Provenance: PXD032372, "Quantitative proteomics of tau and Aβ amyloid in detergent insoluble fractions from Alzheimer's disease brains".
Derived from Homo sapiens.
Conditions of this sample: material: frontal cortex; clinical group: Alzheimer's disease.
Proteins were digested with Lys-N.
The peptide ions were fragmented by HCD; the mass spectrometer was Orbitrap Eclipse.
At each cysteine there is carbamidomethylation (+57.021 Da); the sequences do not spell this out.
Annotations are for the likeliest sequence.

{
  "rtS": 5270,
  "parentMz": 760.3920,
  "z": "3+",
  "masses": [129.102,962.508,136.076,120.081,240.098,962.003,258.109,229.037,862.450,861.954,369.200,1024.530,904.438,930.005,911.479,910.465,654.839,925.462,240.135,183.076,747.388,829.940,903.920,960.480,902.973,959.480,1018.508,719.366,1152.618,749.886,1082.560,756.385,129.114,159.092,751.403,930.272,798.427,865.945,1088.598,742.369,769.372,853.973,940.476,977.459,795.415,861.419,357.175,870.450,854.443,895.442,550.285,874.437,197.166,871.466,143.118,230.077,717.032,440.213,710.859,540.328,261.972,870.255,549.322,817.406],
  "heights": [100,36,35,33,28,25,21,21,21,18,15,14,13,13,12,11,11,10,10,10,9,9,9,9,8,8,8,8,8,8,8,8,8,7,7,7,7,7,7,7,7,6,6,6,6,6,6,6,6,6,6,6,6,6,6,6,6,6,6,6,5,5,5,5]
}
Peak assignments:
ion	m/z
y16^2 iso1	962.508
immonium F	120.081
b3-H2O	240.098
y16^2	962.003
b3	258.109
y14^2 iso1	862.450
y14^2	861.954
y8	1024.530
y16-CH4SO^2	930.005
y15^2	911.479
y7	925.462
b2-H2O	183.076
y15-NH3^2	902.973
y9	1152.618
immonium R	129.114
b14^2	751.403
b16^2	865.945
b4	357.175
b5-H2O	440.213
y4	549.322
Best match: (ac)-ASGVTVNDEVIKVFNDM(ox)KVR - 90%
PTMs: acetylation on the N-terminus and oxidation on M17; Calculated mass: 2278.1627 Da; Precursor error: -3.8 ppm; Cleavages seen: 9 of 19; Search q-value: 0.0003; Protein: Cofilin-2 (CFL2, Q9Y281); Precursor neutral mass: 2278.154 Da; Order taken from the database: A1-G3, N7-I11, N15-D16, M17-R20